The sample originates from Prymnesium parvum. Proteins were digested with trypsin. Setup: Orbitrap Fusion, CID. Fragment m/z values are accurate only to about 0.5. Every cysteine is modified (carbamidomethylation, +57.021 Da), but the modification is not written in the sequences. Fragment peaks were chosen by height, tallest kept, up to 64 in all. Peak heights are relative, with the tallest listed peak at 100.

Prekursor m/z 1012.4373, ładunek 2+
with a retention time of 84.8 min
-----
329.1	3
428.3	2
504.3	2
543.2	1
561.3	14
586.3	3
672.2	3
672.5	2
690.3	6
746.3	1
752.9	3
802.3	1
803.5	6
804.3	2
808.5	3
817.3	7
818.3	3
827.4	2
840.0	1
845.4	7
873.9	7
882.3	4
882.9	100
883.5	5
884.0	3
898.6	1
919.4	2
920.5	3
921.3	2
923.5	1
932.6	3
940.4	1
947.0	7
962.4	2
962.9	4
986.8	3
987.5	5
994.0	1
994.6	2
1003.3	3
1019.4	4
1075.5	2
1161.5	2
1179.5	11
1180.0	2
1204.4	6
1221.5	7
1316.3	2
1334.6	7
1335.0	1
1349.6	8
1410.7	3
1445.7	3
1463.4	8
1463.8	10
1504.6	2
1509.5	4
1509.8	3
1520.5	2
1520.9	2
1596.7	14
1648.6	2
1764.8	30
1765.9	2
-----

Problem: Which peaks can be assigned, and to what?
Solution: 329.1: a3, 428.3: b4, 504.3: y4, 561.3: y5, 690.3: y6, 803.5: y7, 817.3: a8, 827.4: b8-H2O, 845.4: b8, 882.9: y16++, 932.6: y8, 947.0: b17++, 962.9: y17++, 987.5: b9-H2O, 1019.4: y9, 1161.5: y10-H2O, 1179.5: y10, 1221.5: b11, 1334.6: b12, 1349.6: y12, 1445.7: b13-H2O, 1463.8: b13, 1520.5: b14, 1596.7: y14, 1764.8: y16, 1765.9: y16 M+1

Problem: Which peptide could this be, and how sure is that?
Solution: VCPASCGICSELEGKDEL (confidence 99%)